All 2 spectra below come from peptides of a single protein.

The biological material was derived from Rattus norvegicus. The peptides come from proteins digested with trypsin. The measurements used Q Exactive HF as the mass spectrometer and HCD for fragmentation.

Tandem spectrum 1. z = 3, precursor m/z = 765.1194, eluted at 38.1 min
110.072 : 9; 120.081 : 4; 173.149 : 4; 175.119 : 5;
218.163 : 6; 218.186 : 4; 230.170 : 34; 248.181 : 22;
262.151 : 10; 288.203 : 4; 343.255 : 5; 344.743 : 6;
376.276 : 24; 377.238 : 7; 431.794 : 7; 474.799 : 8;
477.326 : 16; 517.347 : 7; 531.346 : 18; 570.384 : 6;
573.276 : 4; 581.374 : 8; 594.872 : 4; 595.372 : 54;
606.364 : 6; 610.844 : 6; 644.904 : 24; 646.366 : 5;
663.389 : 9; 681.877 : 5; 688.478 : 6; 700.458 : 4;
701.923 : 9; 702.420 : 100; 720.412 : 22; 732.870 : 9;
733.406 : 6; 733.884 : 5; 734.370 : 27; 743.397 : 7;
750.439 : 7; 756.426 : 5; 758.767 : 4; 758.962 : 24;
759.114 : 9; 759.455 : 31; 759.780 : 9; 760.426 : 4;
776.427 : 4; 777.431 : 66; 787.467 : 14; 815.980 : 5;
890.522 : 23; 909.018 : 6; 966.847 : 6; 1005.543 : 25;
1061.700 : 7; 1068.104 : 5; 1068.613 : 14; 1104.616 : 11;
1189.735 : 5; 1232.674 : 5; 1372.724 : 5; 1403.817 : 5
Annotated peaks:
y1 376.276
y2 477.326
y3 606.364
y4 663.389
y5 720.412
y6 777.431
y7 890.522
y8 1005.543
y9 1104.616
y10 1232.674
b2 688.478
b2++ 344.743
b4++ 474.799
b5++ 531.346
b6 1189.735
b6++ 595.372
b7++ 644.904
b8 1403.817
b8++ 702.420
b9++ 758.962
b10++ 787.467
b11++ 815.980
b13++ 909.018
y4-NH3 646.366
b9-NH3++ 750.439
parent-H2O+++ 759.114
parent-NH3+++ 759.455
intact tag 230.170
Candidates:
#1 (tmt)-TK(tmt)PYIQVDIGGGQ(deam)TK(tmt) - 0.98

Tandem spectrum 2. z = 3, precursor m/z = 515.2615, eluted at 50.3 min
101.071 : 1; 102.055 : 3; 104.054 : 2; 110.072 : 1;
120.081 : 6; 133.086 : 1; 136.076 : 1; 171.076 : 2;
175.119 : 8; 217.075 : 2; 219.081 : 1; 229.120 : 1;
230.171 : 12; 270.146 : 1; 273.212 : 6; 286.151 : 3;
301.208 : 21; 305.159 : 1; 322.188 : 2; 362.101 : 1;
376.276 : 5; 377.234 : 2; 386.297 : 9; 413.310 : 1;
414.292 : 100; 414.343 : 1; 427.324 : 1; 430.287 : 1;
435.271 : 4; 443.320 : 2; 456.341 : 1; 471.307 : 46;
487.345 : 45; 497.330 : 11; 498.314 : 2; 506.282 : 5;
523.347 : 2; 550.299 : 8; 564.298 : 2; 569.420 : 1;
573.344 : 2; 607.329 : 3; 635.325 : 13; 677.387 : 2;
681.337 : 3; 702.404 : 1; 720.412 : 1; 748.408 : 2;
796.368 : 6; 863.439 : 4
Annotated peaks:
y1 175.119
y2 322.188
y3 435.271
y4 550.299
y5 681.337
y6 796.368
b2 506.282
b3 635.325
b4 748.408
b5 863.439
y2-NH3 305.159
a3 607.329
a4 720.412
immonium E 102.055
immonium M 104.054
immonium F 120.081
intact tag 230.171
Candidates:
#1 (tmt)-FEELN(deam)MDLFR - 0.99

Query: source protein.
Endoplasmic reticulum chaperone BiP (Hspa5, P06761).

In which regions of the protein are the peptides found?
TKPYIQVDIGGGQTK (124-138), FEELNMDLFR (327-336).

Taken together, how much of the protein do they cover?
25 out of 654 residues (4%).